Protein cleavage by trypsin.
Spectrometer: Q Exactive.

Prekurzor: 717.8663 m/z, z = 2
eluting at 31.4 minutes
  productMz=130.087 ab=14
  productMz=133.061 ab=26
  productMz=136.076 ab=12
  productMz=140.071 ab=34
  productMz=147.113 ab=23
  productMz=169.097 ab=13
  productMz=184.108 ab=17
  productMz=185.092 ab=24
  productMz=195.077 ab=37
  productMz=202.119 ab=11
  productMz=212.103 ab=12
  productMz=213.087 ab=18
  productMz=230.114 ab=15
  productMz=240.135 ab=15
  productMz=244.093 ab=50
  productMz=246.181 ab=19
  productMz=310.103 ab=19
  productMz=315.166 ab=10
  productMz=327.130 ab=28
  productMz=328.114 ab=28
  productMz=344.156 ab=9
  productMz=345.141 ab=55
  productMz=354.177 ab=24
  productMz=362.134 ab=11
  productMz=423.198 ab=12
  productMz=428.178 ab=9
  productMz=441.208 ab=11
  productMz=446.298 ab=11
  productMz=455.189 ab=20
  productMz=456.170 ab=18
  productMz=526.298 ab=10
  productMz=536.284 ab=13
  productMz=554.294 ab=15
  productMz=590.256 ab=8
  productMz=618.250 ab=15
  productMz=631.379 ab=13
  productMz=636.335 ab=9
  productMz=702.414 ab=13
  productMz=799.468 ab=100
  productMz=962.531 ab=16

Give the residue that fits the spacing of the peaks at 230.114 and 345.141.
Between the peaks lies a gap of 115.027, matching aspartate (D), for which the residue mass is 115.027.

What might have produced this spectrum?
QTDQYPAANSLVK
Conf.: very high, 99%

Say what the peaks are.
{"y1-NH3": 130.09, "Imm-Y": 136.08, "y1": 147.11, "int(PA)": 169.10, "a2": 202.12, "b2-H2O": 212.10, "b2-NH3": 213.09, "b2": 230.11, "int(PAA)": 240.14, "int(DQ)": 244.09, "y2": 246.18, "int(NSL)": 315.17, "b3-H2O": 327.13, "b3-NH3": 328.11, "int(AANS)": 344.16, "b3": 345.14, "int(PAAN)": 354.18, "int(PAANS)": 441.21, "y4": 446.30, "b4-H2O": 455.19, "b4-NH3": 456.17, "int(PAANSL)": 554.29, "b5-H2O": 618.25, "y6": 631.38, "y7": 702.41, "y8": 799.47, "y9": 962.53}

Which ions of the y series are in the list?
y1, y2, y4, y6, y7, y8 and y9.

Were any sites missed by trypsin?
Zero.